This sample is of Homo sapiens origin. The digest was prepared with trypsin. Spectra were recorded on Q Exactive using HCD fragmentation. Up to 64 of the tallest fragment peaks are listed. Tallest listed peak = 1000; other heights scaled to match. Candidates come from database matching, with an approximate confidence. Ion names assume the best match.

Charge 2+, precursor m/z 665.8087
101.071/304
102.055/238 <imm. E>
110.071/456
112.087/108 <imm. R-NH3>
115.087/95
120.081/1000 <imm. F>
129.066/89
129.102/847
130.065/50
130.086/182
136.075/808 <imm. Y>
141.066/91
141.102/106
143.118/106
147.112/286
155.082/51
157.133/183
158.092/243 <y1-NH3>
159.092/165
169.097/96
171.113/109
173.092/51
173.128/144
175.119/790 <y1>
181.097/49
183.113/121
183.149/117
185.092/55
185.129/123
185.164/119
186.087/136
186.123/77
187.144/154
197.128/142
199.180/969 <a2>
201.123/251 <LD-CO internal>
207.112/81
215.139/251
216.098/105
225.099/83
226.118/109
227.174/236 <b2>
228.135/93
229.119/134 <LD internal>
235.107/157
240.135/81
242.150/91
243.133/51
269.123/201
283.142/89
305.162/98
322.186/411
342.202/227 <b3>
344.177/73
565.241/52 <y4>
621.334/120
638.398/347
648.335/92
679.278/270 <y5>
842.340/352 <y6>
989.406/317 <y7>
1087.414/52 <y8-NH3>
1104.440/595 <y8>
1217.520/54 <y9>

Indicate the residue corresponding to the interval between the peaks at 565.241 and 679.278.
Gap of 114.037 observed, consistent with residue mass 114.043 for asparagine (N).

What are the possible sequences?
LLDFYNC[Carbamidomethyl]TER
Estimated probability: 0.99
Competing matches: none

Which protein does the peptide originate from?
Dynamin-binding protein (DNMBP, Q6XZF7), residues 1128 to 1137.

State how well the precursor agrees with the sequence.
Error in ppm: +0.4 (calculated m/z 665.8084).

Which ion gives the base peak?
At m/z 120.081: imm. F, corresponding to the immonium ion of phenylalanine.

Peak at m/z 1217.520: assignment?
The peak at m/z 1217.520 belongs to y9, i.e. the last 9 residues (LDFYNCTER), charge 1+.